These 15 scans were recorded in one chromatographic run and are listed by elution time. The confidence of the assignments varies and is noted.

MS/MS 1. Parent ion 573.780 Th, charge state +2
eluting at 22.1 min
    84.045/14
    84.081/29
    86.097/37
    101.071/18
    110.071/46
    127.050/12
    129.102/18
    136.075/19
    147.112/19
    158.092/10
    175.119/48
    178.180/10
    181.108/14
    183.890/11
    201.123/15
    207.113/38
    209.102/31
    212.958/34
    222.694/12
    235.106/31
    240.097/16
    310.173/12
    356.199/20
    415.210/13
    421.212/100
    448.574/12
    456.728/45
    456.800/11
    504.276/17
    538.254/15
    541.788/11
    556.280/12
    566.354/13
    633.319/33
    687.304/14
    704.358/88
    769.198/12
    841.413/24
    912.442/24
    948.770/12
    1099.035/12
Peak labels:
175.119  y1 +R
504.276  y4 +ESI
633.319  y5 +E
704.358  y6 +A
841.413  y7 +H
421.212  y7^2
912.442  y8 +A
456.728  y8^2
538.254  y9^2 +Y
235.106  b2 +AY
158.092  y1-NH3
207.113  a2
181.108  internal-AH-CO
201.123  internal-SI
209.102  internal-AH
84.045  imm(E-H2O)
86.097  imm(L/I)
110.071  imm(H)
136.075  imm(Y)
Sequence: AYAHAEESIR
How sure: almost certain, 99%
Modified residues: none
Explained intensity: 66%
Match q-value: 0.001

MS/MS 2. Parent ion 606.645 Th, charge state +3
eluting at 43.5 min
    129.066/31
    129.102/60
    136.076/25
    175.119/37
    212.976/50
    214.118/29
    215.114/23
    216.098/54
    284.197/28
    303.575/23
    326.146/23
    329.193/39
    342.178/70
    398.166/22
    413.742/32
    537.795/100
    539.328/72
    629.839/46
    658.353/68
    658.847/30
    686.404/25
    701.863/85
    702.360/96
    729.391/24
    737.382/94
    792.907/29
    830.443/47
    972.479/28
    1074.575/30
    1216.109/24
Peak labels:
175.119  y1 +R
329.193  y3 +PG
539.328  y5 +PL
686.404  y6 +F
1074.575  y10
537.795  y10^2
629.839  y12^2 +PS
658.353  y13^2 +G
701.863  y14^2 +S
737.382  y15^2 +A
129.066  b2 +GA
216.098  b3 +S
215.114  y2-NH3
792.907  y16-NH3^2
326.146  b4-H2O
398.166  b5-NH3
702.360  y14^2 isotope
Sequence: GASQASGPSPGPHFPLPGR picked at isotope +1
How sure: almost certain, 99%
Modified residues: none
Explained intensity: 65%
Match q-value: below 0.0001

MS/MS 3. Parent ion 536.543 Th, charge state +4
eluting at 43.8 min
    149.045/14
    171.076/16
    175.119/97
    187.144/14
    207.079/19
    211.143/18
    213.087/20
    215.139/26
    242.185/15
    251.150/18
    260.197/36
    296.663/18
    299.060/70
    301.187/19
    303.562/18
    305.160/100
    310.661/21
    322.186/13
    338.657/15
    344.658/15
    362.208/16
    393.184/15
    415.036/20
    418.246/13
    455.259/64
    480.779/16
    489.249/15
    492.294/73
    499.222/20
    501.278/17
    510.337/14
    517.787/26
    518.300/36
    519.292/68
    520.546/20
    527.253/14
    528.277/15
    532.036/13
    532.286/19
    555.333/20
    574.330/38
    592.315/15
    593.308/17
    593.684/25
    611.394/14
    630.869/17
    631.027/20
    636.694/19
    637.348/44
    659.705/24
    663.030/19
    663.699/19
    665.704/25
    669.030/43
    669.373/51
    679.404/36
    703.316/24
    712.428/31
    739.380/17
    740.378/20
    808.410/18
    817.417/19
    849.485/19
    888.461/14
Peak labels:
260.197  y2 +LK
187.144  y3^2 +I
510.337  y4 +H
611.394  y5 +T
712.428  y6 +T
849.485  y7 +H
517.787  y9^2 +GQ
574.330  y10^2 +L
630.869  y11^2 +L
679.404  y12^2 +P
593.684  y16^3
636.694  y17^3 +E
665.704  y18^3 +S
344.658  b6^2
393.184  b7^2 +P
242.185  y2-H2O
171.076  b2-CH4SO
527.253  b5-CH4SO
489.249  b9-H2O^2
808.410  b15-NH3^2
207.079  a2
532.036  precursor-NH3^4
532.286  precursor-NH3^4 isotope
Sequence: M(ox)SEARPPPLLGQHTTHILK picked at isotope +1
How sure: highly likely, 95%
Modified residues: oxidation on M1
Explained intensity: 28%
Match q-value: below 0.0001

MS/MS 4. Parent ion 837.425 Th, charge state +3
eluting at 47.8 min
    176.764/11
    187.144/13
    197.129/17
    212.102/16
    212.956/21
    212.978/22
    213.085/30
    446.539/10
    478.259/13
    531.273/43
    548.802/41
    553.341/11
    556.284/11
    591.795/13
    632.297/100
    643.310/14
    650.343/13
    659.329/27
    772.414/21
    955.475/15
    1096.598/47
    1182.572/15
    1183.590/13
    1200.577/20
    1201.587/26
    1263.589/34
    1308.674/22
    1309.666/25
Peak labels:
531.273  y5
659.329  y6 +Q
772.414  y7 +I
1096.598  y10 +PNL
548.802  y10^2
1308.674  y12 +PD
1201.587  b11
1183.590  b11-H2O
Sequence: YKEN(deam)HLAVSSAPDPNLIQPSAEK picked at isotope +1
How sure: less likely, 35%
Runners-up: YKENHLAVSSAPDPNLIQPSAEK picked at isotope +2, less likely, 20%

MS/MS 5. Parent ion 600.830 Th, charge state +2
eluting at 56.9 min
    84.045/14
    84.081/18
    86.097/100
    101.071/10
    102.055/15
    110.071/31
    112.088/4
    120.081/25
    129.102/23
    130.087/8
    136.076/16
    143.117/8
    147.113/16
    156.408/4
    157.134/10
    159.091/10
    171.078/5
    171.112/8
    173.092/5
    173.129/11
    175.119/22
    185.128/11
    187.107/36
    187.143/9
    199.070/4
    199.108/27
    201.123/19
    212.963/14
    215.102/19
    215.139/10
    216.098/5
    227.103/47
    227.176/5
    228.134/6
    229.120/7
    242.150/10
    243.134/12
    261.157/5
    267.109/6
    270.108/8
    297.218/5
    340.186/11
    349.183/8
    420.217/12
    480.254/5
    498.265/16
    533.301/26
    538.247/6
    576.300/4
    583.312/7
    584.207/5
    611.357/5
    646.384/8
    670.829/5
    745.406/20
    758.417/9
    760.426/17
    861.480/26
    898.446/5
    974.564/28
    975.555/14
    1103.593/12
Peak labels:
175.119  y1 +R
349.183  y3 +SS
420.217  y4 +A
533.301  y5 +L
646.384  y6 +I
760.426  y7 +N
861.480  y8 +T
974.564  y9 +L
1103.593  y10 +E
227.103  b2 +PE
340.186  b3 +L
538.247  b5-NH3
199.108  a2
84.045  imm(E-H2O)
86.097  imm(L/I)
102.055  imm(E)
112.088  imm(R-NH3)
Sequence: PELTNILASSR
How sure: almost certain, 99%
Modified residues: none
Explained intensity: 44%
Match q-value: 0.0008

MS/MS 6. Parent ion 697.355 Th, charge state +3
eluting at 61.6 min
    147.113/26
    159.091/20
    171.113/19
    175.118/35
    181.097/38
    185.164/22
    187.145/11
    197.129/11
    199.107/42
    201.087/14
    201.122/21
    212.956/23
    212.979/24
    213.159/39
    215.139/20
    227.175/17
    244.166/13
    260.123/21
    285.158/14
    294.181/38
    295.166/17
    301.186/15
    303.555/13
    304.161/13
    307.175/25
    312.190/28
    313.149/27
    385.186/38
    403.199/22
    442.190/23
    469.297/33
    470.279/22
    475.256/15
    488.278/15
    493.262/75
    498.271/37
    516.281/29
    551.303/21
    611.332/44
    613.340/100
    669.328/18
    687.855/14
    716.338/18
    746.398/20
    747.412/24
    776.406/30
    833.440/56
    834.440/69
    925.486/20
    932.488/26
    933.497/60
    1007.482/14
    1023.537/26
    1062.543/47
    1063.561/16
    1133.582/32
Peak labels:
175.118  y1 +R
403.199  y3 +NN
516.281  y4 +L
613.340  y5 +P
307.175  y5^2
776.406  y6 +Y
1007.482  y8 +GC(pam)
213.159  b2 +VL
185.164  a2
442.190  internal-PTDQ
Sequence: VLLSVEPTDQGC(pam)YPLNNR picked at isotope +1
How sure: highly likely, 90%
Modified residues: propionamide on C12
Explained intensity: 22%
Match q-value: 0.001

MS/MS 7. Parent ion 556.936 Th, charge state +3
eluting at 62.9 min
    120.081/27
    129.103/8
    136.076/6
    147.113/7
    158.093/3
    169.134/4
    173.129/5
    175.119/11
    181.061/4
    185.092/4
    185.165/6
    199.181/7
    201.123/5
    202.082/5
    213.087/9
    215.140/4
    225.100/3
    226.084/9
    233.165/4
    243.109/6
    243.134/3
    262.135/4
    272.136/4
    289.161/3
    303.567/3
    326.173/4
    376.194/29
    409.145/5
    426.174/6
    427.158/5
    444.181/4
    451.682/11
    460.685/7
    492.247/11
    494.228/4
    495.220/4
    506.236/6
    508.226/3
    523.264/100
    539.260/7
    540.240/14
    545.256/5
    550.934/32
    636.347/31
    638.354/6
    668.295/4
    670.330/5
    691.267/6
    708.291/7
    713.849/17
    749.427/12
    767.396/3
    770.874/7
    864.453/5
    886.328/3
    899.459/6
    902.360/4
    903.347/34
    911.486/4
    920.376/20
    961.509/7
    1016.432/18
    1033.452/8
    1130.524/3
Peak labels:
175.119  y1 +R
289.161  y2 +N
376.194  y3 +S
523.264  y4 +F
262.135  y4^2
636.347  y5 +I
749.427  y6 +L
864.453  y7 +D
961.509  y8 +P
670.330  y11^2 +NIE(na)
713.849  y12^2 +S
770.874  y13^2 +N
243.109  b2 +QN
444.181  b4 +SN
708.291  b6 +IE(na)
920.376  b8 +PD
1033.452  b9 +L
158.093  y1-NH3
272.136  y2-NH3
506.236  y4-NH3
225.100  b2-H2O
226.084  b2-NH3
426.174  b4-H2O
427.158  b4-NH3
539.260  b5-H2O
540.240  b5-NH3
691.267  b6-NH3
902.360  b8-H2O
903.347  b8-NH3
1016.432  b9-NH3
550.934  precursor-H2O^3
185.092  internal-PD-CO
202.082  internal-NS
213.087  internal-PD
326.173  internal-PDL
120.081  imm(F)
Sequence: QNSNIEPDLIFSNR with a sodium ion in place of a proton (+21.982 Da) (unlocalised)
How sure: highly likely, 90%

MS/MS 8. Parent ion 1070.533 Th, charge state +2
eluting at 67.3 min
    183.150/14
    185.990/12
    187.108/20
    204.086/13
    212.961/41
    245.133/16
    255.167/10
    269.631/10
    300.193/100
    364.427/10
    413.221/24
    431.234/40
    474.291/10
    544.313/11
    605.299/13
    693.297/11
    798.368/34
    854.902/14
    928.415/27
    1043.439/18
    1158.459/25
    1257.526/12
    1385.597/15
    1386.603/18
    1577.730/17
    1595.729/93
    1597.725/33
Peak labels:
605.299  y5
928.415  y8 +GEH
1043.439  y9 +D
1158.459  y10 +D
1257.526  y11 +V
1385.597  y13 +GA
693.297  y13^2
1595.729  y15 +PL
798.368  y15^2
854.902  y16^2 +L
187.108  b2 +SV
300.193  b3 +I
431.234  b4 +M
544.313  b5 +L
1577.730  y15-H2O
413.221  b4-H2O
245.133  internal-IM
1386.603  y13 isotope
Sequence: SVIMLPLGAVDDGEHSQNEK picked at isotope +1
How sure: highly likely, 90%
Modified residues: none
Explained intensity: 77%
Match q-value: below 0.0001

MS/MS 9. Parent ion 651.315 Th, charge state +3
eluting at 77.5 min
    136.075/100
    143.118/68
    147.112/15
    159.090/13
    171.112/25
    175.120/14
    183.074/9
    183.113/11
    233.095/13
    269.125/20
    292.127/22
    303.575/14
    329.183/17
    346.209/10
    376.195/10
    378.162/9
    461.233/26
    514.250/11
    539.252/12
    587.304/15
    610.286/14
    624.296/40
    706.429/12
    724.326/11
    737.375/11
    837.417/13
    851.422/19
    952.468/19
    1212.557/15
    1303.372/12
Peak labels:
147.112  y1 +K
346.209  y3 +QA
461.233  y4 +D
624.296  y5 +Y
737.375  y6 +L
851.422  y7 +N
952.468  y8 +T
1212.557  y10 +ME
171.112  b2 +GI
329.183  y3-NH3
143.118  a2
292.127  internal-SFG
136.075  imm(Y)
Sequence: GIYSFGLMETNLYDQAK picked at isotope +2
How sure: almost certain, 99%
Modified residues: none
Explained intensity: 65%
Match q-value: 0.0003

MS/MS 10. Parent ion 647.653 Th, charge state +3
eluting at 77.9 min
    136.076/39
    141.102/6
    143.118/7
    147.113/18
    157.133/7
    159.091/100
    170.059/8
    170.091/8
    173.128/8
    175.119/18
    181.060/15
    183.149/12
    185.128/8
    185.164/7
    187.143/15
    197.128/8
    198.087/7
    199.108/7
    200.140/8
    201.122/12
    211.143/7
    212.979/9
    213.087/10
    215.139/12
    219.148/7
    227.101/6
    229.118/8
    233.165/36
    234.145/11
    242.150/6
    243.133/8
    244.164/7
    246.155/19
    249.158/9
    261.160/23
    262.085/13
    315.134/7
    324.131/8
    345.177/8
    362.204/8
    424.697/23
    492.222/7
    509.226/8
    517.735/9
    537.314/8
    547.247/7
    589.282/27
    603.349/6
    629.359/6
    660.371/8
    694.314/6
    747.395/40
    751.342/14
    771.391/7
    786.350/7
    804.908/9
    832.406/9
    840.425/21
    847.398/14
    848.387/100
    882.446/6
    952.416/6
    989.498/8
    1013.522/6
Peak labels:
147.113  y1 +K
234.145  y2 +S
362.204  y3 +Q
603.349  y5 +QI
660.371  y6 +G
747.395  y7 +S
804.908  y14^2
840.425  y15^2 +A
262.085  b2 +NM(ox)
952.416  b8
345.177  y3-NH3
198.087  b2-CH4SO
Sequence: NM(ox)ADQIIQEISGQIQSK with a sodium ion in place of a proton (+21.982 Da); the site is not settled
How sure: highly likely, 90%

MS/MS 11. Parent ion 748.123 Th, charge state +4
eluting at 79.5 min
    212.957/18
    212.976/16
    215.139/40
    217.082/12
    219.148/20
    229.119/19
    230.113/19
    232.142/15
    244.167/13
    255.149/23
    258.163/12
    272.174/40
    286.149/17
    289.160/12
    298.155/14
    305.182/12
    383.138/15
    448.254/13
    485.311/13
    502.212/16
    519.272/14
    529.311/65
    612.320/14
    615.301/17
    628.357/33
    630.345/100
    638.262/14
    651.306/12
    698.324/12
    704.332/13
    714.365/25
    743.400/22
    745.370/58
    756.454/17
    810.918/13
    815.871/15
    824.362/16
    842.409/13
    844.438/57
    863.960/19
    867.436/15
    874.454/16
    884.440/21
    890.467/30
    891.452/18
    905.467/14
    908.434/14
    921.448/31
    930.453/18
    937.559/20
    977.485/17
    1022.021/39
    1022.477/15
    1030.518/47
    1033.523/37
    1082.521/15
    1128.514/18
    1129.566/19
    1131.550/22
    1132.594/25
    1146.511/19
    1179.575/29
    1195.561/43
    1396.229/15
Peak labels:
305.182  y3 +GTK
630.345  y6 +PLD
745.370  y7 +D
844.438  y8 +V
1030.518  y9 +W
1129.566  y10 +V
1146.511  b10
824.362  b14^2
930.453  b16^2 +LV
383.138  b3-NH3
1128.514  b10-H2O
815.871  b14-NH3^2
921.448  b16-H2O^2
502.212  internal-KEED
Sequence: QPC(pam)PSQYSAIKEEDLVVWVDPLDGTK picked at isotope +1
How sure: highly likely, 90%
Modified residues: propionamide on C3
Explained intensity: 30%
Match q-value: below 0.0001

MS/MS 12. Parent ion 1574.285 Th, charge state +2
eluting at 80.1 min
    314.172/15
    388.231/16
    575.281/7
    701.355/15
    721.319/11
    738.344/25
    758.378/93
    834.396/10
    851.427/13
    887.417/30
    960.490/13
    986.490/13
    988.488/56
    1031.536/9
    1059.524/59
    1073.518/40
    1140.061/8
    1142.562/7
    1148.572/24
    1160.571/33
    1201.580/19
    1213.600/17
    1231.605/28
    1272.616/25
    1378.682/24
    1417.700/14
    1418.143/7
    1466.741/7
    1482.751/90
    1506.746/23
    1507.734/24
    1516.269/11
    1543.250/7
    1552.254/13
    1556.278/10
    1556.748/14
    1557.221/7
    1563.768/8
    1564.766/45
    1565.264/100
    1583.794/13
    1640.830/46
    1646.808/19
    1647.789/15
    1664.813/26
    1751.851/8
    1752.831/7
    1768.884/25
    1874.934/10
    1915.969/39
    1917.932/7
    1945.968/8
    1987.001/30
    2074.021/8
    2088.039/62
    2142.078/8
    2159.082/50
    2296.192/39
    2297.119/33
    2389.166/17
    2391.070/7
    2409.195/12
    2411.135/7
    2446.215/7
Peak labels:
388.231  y3 +NVR
701.355  y6 +PSE
758.378  y7 +G
887.417  y8 +E
986.490  y9 +V
1073.518  y10 +S
1201.580  y11 +Q
1272.616  y12 +A
1482.751  y14 +PL
1583.794  y15 +T
1640.830  y16 +G
1768.884  y17 +Q
1915.969  y18 +F
1987.001  y19 +A
2088.039  y20 +T
2159.082  y21 +A
1148.572  y22^2 +H
2409.195  y23 +L
1466.741  y27^2
1516.269  y28^2 +V
314.172  b3 +DVV
575.281  b5 +FN
738.344  b6 +Y
851.427  b7 +L
988.488  b8 +H
1059.524  b9 +A
1160.571  b10 +T
1231.605  b11 +A
1378.682  b12 +F
1506.746  b13 +Q
1563.768  b14 +G
1664.813  b15 +T
1874.934  b17 +PL
1945.968  b18 +A
2074.021  b19 +Q
2389.166  b22 +SVE
2446.215  b23 +G
1751.851  y17-NH3
2142.078  y21-NH3
1140.061  y22-NH3^2
1507.734  y28-NH3^2
721.319  b6-NH3
834.396  b7-NH3
1142.562  b10-H2O
1213.600  b11-H2O
1646.808  b15-H2O
1647.789  b15-NH3
960.490  a8
1031.536  a9
1564.766  precursor-H2O^2
1565.264  precursor-NH3^2
Sequence: DVVFNYLHATAFQGTPLAQSVEGPSENVR picked at isotope +1
How sure: almost certain, 99%
Modified residues: none
Explained intensity: 88%
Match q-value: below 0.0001

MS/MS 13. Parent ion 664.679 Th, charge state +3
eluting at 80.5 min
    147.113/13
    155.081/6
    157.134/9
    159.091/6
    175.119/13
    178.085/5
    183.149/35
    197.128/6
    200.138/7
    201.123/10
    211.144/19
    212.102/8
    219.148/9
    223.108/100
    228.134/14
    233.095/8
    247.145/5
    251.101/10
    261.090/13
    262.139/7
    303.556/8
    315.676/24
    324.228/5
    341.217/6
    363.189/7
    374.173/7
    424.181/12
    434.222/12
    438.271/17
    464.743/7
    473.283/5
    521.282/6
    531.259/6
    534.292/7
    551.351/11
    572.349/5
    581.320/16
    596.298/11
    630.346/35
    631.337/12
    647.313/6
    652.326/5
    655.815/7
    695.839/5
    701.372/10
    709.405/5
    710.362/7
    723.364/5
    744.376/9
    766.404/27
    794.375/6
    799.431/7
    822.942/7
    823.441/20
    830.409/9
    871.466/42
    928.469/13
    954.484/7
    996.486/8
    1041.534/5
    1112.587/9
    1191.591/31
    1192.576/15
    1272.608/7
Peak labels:
147.113  y1 +K
262.139  y2 +D
363.189  y3 +T
434.222  y4 +A
630.346  y6 +PV
315.676  y6^2
701.372  y7 +A
1191.591  y11
596.298  y11^2
766.404  y14^2 +LNI
822.942  y15^2 +I
871.466  y16^2 +P
581.320  y16^3
251.101  b2 +SY
233.095  b2-H2O
223.108  a2
183.149  internal-PI-CO
197.128  internal-PV
200.138  internal-LN-CO
211.144  internal-PI
228.134  internal-LN
324.228  internal-PIL
341.217  internal-ILN
438.271  internal-PILN
551.351  internal-PILNI
Sequence: SYPILNIPEELAPVATDK + a sodium ion in place of a proton (+21.982 Da) (site open)
How sure: highly likely, 90%

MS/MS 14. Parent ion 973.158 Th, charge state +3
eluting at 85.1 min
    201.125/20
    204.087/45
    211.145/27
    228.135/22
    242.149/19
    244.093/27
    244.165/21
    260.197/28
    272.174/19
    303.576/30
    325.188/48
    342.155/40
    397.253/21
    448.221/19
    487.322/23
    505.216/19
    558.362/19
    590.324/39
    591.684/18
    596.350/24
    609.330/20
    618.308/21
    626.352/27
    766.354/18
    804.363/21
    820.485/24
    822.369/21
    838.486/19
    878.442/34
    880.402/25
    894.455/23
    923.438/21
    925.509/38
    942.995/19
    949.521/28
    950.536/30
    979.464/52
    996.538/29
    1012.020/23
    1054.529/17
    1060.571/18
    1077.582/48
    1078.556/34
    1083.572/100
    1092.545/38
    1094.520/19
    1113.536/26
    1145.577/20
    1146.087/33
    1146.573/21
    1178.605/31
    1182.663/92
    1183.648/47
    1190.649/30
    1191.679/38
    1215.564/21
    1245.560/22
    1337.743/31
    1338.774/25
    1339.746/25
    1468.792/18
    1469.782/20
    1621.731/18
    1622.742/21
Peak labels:
260.197  y2 +LK
397.253  y3 +H
596.350  y5 +QA
838.486  y7 +EI
925.509  y8 +S
996.538  y9 +A
1083.572  y10 +S
1182.663  y11 +V
342.155  b3 +GHF
505.216  b4 +Y
618.308  b5 +I
880.402  b7 +FD
979.464  b8 +V
1092.545  b9 +L
1621.731  b14
1622.742  b14 isotope
Sequence: GHFYIFDVLDQDGNIVSASEIQAHLK picked at isotope +1
How sure: almost certain, 98%
Modified residues: none
Explained intensity: 32%
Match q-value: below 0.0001

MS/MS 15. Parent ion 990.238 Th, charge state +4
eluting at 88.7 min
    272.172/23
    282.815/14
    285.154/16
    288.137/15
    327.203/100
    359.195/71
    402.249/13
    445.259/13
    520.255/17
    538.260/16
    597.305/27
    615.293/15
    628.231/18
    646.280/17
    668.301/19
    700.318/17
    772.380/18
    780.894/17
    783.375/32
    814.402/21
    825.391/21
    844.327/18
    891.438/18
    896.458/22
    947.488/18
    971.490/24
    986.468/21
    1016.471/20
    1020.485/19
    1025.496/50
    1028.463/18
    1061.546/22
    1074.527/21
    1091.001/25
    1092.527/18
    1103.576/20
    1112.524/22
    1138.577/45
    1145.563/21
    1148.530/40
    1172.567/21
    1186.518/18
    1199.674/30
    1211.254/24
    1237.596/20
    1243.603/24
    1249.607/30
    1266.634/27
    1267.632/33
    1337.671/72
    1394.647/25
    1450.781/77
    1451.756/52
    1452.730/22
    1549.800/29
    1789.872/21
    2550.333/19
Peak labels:
359.195  y3 +PDK
597.305  y5 +TH
783.375  y6 +W
896.458  y7 +L
1025.496  y8 +E
1138.577  y9 +I
1266.634  y10 +Q
1337.671  y11 +A
1450.781  y12 +L
327.203  b3 +LVN
1249.607  y10-NH3
285.154  internal-NLG
1267.632  y10 isotope
Sequence: LVNLGC(pam)AMGHPSFVMSNSFTNQVLAQIELWTHPDK picked at isotope +2
How sure: about even, 45%
Runners-up: LVNLGC(pam)AMGHPSFVMSNSFTN(deam)QVLAQIELWTHPDK picked at isotope +1, less likely, 35%; LVNLGC(pam)AMGHPSFVMSNSFTNQ(deam)VLAQIELWTHPDK picked at isotope +1, less likely, 5%

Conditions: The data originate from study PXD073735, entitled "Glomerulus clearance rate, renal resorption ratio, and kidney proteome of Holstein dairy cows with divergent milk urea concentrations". Sample from Bos taurus. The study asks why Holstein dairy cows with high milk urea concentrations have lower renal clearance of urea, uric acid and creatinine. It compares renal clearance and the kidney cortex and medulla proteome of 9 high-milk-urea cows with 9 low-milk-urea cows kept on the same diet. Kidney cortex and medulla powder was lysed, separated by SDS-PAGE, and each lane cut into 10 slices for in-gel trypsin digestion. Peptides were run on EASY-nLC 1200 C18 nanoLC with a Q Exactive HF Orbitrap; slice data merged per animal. Proteins were subjected to digestion with trypsin. Which instrument? Q Exactive HF.